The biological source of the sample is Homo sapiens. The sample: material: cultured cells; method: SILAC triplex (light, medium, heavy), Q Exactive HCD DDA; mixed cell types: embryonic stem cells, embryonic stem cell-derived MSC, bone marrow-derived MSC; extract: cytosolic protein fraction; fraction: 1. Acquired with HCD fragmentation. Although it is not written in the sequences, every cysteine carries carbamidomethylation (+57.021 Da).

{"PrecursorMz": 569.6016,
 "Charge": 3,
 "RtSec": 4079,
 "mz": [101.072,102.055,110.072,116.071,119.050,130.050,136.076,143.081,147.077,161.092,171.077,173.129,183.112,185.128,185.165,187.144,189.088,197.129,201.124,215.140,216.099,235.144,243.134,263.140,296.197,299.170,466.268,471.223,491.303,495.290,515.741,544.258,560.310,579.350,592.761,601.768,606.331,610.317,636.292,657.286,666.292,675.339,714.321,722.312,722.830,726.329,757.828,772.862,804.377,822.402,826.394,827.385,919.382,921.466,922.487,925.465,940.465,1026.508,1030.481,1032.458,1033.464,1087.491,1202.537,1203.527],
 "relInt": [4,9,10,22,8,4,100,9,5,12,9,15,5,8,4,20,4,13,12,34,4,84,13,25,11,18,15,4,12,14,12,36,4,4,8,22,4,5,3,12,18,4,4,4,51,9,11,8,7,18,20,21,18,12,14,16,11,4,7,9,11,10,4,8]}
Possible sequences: {"YVLEDGPEEDRKEQ": "confident, 99%"}
Elemental formula: C72H111N19O29 | Error: +2.0 ppm | Organism: Homo sapiens | Measured neutral mass: 1705.783 Da | Order not shown by the fragments: Y1-V2, P7-E8, R11-E13
Annotation:
immonium Q: 101.072
immonium E: 102.055
y1-NH3+: 130.050
immonium Y: 136.076
y1+: 147.077
int(LE-CO): 215.140
a2+: 235.144
int(LE): 243.134
b2+: 263.140
y8++: 515.741
y9++: 544.258
y4+: 560.310
y10-H2O++: 592.761
y10++: 601.768
y11-H2O++: 657.286
y11++: 666.292
y5+: 675.339
y12-NH3++: 714.321
y12++: 722.830
y6+: 804.377
y8+: 1030.481
b9+: 1032.458
b9+ M+1: 1033.464
y9+: 1087.491
y10+: 1202.537